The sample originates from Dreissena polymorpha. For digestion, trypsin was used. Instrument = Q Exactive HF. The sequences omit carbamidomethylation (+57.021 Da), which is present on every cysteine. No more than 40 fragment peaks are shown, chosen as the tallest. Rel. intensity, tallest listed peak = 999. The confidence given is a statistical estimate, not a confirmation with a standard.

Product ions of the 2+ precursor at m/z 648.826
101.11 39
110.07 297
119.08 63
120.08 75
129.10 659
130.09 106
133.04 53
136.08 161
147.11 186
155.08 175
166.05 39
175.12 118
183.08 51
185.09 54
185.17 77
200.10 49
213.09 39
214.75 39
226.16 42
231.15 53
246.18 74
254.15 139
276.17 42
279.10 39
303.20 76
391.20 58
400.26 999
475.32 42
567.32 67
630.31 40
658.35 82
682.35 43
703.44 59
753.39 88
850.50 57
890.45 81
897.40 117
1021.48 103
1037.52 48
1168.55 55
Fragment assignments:
m/z 101.11: a1
m/z 120.08: F immonium
m/z 129.10: y1-H2O
m/z 130.09: y1-NH3
m/z 136.08: Y immonium
m/z 147.11: y1
m/z 155.08: PG internal
m/z 185.09: DP-CO internal
m/z 213.09: DP internal
m/z 246.18: y2
m/z 254.15: PGV internal
m/z 276.17: b2
m/z 279.10: DY internal
m/z 303.20: y3
m/z 391.20: b3
m/z 400.26: y4
m/z 630.31: y6
m/z 897.40: b7
m/z 1021.48: y9
m/z 1168.55: y10
Top hit: KFDYLDDPGVK (secure, 99%)
Elemental formula: C60H89N13O19; Explained intensity: 69%; Bond coverage: 8 of 10; Organism: Dreissena polymorpha; Measured neutral mass: 1295.637 Da; Order not fixed by the main ion series: Y4-L5